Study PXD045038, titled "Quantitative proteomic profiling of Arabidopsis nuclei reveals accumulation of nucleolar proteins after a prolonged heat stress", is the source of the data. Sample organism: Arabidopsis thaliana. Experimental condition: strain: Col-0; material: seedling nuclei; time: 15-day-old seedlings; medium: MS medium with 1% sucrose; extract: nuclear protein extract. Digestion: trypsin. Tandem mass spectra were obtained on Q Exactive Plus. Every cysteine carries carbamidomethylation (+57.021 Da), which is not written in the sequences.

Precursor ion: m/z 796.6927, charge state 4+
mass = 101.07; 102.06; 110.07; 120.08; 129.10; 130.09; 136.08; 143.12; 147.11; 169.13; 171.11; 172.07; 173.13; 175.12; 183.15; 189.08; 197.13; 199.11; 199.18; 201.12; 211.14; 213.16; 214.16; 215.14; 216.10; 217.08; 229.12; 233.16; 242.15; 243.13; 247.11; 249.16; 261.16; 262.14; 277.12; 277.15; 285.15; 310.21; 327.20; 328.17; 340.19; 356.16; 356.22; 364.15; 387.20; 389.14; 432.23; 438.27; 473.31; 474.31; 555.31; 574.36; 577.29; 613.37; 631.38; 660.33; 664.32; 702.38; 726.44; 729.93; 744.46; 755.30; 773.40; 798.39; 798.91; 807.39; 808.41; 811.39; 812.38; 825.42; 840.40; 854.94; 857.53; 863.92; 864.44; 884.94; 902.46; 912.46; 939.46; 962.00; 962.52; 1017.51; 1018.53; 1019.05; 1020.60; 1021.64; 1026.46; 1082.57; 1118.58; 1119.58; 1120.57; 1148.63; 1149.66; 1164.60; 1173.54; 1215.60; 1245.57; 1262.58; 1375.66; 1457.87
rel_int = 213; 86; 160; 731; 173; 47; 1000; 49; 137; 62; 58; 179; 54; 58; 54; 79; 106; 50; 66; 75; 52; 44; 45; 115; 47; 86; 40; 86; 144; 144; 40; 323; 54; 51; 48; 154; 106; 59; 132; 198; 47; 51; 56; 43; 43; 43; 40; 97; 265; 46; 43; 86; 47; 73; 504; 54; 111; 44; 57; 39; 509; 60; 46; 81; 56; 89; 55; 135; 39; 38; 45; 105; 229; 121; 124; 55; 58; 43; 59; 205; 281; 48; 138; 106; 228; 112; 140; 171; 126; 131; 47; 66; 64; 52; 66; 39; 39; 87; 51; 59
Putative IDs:
1) YLASDHFTLVDLHTIPVIQYLLGTPTKK, probability 99%
Mods: none
Monoisotopic mass: 3182.7380 Da
Precursor error: +1.2 ppm
Share of listed intensity explained: 62%
Backbone bonds with an ion: 15 of 27
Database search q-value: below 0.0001
From protein: Glutathione S-transferase F6 (GSTF6, P42760)
Location: 156-183
Fragment assignments: 136.08 = Imm-Y | 120.08 = Imm-F | 744.46 = y7 | 631.38 = y6 | 249.16 = a2 | 473.31 = y4 | 857.53 = y8 | 1020.60 = y9 | 101.07 = Imm-Q | 962.00 = b17²⁺ | 129.10 = y1-H2O | 1082.57 = b19²⁺ | 110.07 = Imm-H | 277.15 = b2 | 242.15 = IQ internal | 1018.53 = b18²⁺ | 147.11 = y1 | 863.92 = b15²⁺ | 215.14 = TL internal | 197.13 = PV internal | 854.94 = b15-H2O²⁺ | 438.27 = PVIQ internal | 807.39 = b14²⁺ | 1262.58 = b11 | 574.36 = y5 | 798.39 = b14-H2O²⁺ | 201.12 = DL-CO internal | 613.37 = y6-H2O | 169.13 = PV-CO internal | 310.21 = IPV internal | 1457.87 = y13 | 171.11 = LG internal | 726.44 = y7-H2O | 183.15 = IP-CO internal | 211.14 = IP internal | 1375.66 = b12 | 199.11 = TP internal | 143.12 = LG-CO internal | 130.09 = y1-NH3 | 214.16 = IQ-CO internal | 213.16 = LV internal | 912.46 = b16²⁺ | 229.12 = DL internal